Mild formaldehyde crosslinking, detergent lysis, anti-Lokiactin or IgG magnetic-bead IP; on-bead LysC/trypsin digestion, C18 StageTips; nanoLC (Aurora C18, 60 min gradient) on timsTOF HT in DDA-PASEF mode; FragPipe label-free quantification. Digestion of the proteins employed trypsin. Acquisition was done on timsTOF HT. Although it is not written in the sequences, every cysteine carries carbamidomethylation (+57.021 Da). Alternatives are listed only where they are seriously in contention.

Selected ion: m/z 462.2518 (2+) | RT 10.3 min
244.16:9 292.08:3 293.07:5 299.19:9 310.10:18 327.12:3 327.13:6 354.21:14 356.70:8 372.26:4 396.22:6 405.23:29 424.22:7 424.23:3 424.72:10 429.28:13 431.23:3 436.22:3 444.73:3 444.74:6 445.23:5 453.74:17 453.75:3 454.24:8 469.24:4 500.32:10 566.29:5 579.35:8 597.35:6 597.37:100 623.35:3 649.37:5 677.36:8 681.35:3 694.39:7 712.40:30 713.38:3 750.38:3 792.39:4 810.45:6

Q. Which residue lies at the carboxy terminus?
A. K (lysine).

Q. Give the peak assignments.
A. y2 at 244.16, y6²⁺ at 299.19, b3-NH3 at 310.10, b3 at 327.13, internal-PAGK at 354.21, y7²⁺ at 356.70, y3 at 372.26, y8-H2O²⁺ at 396.22, y8²⁺ at 405.23, y4 at 429.28, prec-NH3²⁺ at 453.74, y5 at 500.32, internal-PDPAGK at 566.29, y6 at 597.37, y7-H2O at 694.39, y7 at 712.40

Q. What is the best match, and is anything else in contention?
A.
- NPDPAGKPK (near certain, 99%)